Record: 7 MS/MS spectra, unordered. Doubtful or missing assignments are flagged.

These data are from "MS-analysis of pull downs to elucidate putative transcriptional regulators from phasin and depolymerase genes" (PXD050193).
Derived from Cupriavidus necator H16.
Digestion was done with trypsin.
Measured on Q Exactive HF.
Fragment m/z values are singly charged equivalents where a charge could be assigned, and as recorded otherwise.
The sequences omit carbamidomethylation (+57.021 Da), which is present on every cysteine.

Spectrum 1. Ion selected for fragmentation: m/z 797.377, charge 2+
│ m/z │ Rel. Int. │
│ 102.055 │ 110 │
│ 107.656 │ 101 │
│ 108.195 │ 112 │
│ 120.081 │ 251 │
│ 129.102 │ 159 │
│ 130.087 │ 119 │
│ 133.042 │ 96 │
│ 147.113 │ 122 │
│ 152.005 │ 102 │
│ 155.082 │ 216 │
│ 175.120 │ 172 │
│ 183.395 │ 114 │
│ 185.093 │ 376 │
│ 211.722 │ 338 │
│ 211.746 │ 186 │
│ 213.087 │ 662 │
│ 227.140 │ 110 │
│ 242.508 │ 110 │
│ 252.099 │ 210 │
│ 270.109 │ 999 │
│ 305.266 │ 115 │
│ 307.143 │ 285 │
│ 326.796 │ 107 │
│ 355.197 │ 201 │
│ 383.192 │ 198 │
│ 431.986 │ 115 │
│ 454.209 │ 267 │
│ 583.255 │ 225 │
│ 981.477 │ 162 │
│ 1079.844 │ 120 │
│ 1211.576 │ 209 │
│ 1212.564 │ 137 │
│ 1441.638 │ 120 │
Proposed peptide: DPGLTEADVIEFCK - secure, 99%
Theoretical neutral mass: 1592.7392 Da; Matched intensity: 67%; Precursor neutral mass: 1592.739 Da
Ion assignments:
147.113 y1
307.143 y2
454.209 y3
583.255 y4
981.477 y8
213.087 b2
270.109 b3
383.192 b4
129.102 y1-H2O
130.087 y1-NH3
252.099 b3-H2O
185.093 a2
355.197 a4
155.082 int. PG
102.055 E immonium
120.081 F immonium
133.042 C(cam) immonium

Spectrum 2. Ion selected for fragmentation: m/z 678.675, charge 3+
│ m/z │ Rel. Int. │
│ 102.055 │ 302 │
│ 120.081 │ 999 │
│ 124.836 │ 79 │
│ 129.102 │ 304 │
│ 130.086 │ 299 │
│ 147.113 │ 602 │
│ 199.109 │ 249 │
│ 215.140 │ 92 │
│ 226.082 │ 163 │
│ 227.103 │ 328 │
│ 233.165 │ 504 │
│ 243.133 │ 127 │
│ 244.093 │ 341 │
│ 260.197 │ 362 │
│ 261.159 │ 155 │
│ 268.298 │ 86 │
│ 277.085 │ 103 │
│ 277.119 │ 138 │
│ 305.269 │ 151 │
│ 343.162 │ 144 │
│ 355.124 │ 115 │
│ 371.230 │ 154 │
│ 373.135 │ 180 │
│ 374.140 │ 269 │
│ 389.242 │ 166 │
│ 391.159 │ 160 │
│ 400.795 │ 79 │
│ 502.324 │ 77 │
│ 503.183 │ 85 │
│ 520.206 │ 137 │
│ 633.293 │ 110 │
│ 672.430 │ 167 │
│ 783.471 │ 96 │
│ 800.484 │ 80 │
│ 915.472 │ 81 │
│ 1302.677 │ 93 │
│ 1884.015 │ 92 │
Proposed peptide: LFENEVPEM(+15.99)EQGLLEIK - secure, 99%
Theoretical neutral mass: 2033.0027 Da; Matched intensity: 93%; Precursor neutral mass: 2033.003 Da
Ion assignments:
147.113 y1
260.197 y2
389.242 y3
502.324 y4
672.430 y6
800.484 y7
1302.677 y11
261.159 b2
633.293 b5
129.102 y1-H2O
130.086 y1-NH3
371.230 y3-H2O
783.471 y7-NH3
233.165 a2
199.109 int. PE-CO
215.140 int. LE-CO
226.082 int. EN-H2O
227.103 int. PE
243.133 int. LE
244.093 int. EN
277.085 int. EM(+15.99)
277.119 int. FE
343.162 int. NEV
355.124 int. ENE-H2O
373.135 int. ENE
374.140 int. PEM(+15.99)
391.159 int. FEN
503.183 int. PEM(+15.99)E
520.206 int. FENE
102.055 E immonium
120.081 F immonium

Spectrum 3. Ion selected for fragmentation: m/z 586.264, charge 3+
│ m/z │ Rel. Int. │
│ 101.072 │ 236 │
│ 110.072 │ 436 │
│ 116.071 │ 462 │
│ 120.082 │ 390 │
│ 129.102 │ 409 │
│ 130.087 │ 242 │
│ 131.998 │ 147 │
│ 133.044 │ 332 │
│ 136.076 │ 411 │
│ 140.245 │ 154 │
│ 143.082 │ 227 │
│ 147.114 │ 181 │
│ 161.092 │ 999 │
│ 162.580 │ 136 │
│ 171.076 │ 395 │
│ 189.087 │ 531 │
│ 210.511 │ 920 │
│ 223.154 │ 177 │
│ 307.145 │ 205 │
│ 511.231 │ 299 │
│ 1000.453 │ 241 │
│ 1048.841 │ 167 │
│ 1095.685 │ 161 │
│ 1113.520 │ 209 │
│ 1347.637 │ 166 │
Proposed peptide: TSACSHITPYQGFCK - probable, 90%
Theoretical neutral mass: 1755.7709 Da; Matched intensity: 67%; Precursor neutral mass: 1755.770 Da
Ion assignments:
147.114 y1
307.145 y2
511.231 y4
1000.453 y8
1113.520 y9
189.087 b2
129.102 y1-H2O
130.087 y1-NH3
171.076 b2-H2O
161.092 a2
101.072 Q immonium
110.072 H immonium
120.082 F immonium
133.044 C(cam) immonium
136.076 Y immonium

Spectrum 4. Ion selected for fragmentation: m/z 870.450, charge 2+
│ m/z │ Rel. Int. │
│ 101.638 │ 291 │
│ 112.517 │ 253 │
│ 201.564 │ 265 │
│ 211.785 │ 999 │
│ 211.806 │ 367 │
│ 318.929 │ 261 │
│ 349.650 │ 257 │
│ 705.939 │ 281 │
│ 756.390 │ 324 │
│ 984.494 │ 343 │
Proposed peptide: GSGIDGGLVVEDVAGPAAR - uncertain, 60%
Precursor neutral mass: 1738.885 Da
Ion assignments:
756.390 b9
984.494 b11

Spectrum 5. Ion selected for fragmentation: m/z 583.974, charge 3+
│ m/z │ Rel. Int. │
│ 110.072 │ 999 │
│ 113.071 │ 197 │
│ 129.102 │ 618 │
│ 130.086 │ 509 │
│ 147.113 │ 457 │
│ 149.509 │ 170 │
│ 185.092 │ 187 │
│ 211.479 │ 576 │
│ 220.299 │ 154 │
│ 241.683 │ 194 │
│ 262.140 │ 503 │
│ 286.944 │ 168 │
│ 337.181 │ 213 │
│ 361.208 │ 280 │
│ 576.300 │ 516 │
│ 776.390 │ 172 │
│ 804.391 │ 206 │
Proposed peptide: HARPNPMLGTTGGVVDK - probable, 90%
Theoretical neutral mass: 1748.8992 Da; Matched intensity: 70%; Precursor neutral mass: 1748.900 Da
Ion assignments:
147.113 y1
262.140 y2
361.208 y3
576.300 b5
337.181 b6^2
804.391 b7
129.102 y1-H2O
130.086 y1-NH3
110.072 H immonium

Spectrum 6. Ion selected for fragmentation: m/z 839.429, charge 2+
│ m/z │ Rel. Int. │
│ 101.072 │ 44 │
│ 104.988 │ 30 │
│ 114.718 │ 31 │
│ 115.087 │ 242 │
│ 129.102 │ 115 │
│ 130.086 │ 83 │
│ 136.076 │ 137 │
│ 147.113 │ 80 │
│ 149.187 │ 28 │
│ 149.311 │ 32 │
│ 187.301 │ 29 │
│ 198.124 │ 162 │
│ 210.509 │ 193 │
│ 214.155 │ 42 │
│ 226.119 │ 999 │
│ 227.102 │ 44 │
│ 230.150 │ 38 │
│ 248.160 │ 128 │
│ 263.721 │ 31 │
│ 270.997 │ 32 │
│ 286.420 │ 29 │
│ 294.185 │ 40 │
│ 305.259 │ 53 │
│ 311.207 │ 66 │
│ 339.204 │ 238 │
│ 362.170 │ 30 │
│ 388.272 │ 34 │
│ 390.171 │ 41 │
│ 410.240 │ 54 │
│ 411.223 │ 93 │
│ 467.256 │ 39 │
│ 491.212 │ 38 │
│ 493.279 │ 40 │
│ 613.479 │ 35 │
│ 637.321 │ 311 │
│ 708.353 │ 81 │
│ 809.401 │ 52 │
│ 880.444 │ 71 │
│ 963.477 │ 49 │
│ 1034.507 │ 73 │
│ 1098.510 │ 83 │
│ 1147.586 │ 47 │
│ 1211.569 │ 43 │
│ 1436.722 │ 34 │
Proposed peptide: AGIPQIAM(+15.99)ATAPEYTK - secure, 99%
Theoretical neutral mass: 1676.8444 Da; Matched intensity: 45%; Precursor neutral mass: 1676.843 Da
Ion assignments:
147.113 y1
248.160 y2
411.223 y3
637.321 y5
708.353 y6
809.401 y7
880.444 y8
1098.510 y10
1436.722 y13
339.204 b4
467.256 b5
129.102 y1-H2O
130.086 y1-NH3
230.150 y2-H2O
963.477 y9-CH4SO
101.072 a2
214.155 a3
311.207 a4
410.240 int. PQIA
491.212 int. PEYT
136.076 Y immonium

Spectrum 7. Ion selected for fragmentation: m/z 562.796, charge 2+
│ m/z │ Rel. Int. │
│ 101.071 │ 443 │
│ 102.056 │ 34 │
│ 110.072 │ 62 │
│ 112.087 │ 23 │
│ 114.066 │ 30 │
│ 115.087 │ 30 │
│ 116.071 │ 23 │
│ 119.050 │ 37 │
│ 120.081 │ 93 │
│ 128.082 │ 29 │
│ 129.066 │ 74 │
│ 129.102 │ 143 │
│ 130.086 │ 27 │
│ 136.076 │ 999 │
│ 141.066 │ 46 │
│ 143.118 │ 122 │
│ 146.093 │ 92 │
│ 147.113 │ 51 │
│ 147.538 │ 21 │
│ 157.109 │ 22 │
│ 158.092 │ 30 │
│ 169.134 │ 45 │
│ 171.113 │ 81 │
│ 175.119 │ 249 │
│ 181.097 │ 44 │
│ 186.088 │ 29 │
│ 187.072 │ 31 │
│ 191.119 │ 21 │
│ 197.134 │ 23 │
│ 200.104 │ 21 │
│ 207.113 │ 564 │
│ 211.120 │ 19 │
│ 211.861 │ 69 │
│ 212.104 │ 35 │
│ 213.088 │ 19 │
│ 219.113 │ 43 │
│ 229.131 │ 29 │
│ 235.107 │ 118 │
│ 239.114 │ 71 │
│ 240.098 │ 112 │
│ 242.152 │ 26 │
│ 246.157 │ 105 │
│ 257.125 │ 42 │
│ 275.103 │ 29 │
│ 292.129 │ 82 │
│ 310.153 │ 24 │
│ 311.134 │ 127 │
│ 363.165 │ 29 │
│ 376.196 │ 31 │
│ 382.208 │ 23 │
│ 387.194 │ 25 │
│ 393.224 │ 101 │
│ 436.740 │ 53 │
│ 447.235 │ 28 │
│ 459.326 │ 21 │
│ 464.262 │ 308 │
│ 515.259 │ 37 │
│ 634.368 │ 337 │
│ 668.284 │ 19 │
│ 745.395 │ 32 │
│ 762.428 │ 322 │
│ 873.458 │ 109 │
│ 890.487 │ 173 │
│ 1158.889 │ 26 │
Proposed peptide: AYQQAVAFAR - secure, 99%
Theoretical neutral mass: 1123.5774 Da; Matched intensity: 74%; Precursor neutral mass: 1123.577 Da
Ion assignments:
175.119 y1
246.157 y2
393.224 y3
464.262 y4
634.368 y6
762.428 y7
890.487 y8
235.107 b2
363.165 b3
157.109 y1-H2O
158.092 y1-NH3
229.131 y2-NH3
376.196 y3-NH3
447.235 y4-NH3
745.395 y7-NH3
873.458 y8-NH3
207.113 a2
143.118 int. AV-CO
171.113 int. AV
191.119 int. AF-CO
200.104 int. QA
219.113 int. AF
242.152 int. AVA
257.125 int. QQ
292.129 int. YQ
101.071 Q immonium
112.087 R-NH3 immonium
120.081 F immonium
136.076 Y immonium